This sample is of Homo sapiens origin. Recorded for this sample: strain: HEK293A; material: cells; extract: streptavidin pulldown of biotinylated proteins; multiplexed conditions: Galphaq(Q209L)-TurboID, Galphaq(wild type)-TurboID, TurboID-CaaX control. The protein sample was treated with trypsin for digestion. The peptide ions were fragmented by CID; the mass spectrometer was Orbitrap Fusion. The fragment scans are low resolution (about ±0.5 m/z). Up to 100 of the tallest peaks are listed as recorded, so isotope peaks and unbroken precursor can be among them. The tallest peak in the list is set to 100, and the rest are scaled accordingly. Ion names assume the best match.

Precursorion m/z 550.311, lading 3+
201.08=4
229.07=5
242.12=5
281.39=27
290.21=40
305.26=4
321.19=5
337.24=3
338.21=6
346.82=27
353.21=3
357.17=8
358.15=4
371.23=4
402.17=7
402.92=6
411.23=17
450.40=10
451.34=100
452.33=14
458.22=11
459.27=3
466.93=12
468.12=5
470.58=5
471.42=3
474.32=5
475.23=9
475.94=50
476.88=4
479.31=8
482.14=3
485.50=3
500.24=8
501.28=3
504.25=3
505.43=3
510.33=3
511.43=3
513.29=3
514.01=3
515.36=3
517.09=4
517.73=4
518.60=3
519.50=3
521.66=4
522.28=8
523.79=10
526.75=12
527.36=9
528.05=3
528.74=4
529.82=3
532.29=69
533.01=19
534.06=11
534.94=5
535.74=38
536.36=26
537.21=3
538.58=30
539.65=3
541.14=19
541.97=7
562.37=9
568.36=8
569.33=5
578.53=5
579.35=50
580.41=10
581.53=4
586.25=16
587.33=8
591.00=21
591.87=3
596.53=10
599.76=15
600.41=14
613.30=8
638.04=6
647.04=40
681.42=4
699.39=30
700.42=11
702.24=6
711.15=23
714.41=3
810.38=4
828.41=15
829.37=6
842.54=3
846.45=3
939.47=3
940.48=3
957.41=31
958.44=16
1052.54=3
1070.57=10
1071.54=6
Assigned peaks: y1 451.34; y2 579.35; y2++ 290.21; y3++ 346.82; y4++ 411.23; y5++ 475.94; y6++ 532.29; y7++ 596.53; y8++ 647.04; y9++ 711.15; b2 229.07; b3 357.17; b4 458.22; b5 586.25; b6 699.39; b7 828.41; b8 957.41; b8++ 479.31; b9 1070.57; b9++ 535.74; b10++ 599.76; y2-NH3 562.37; y5-H2O++ 466.93; b7-H2O 810.38; b8-H2O 939.47; b9-H2O 1052.54; b9-H2O++ 526.75; b10-H2O++ 591.00; a2 201.08; y1 iso1 452.33; b4 iso1 459.27; y2 iso1 580.41; b6 iso1 700.42; b7 iso1 829.37; b8 iso1 958.44; b9 iso1 1071.54
Best candidate: DLQTQLEELQK[+304.2071]
Confidence in the match: 99%
Modifications: a TMTpro tag on K11
Share of listed intensity explained: 64%
Bond coverage: 9 of 10
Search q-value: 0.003
Organism: Homo sapiens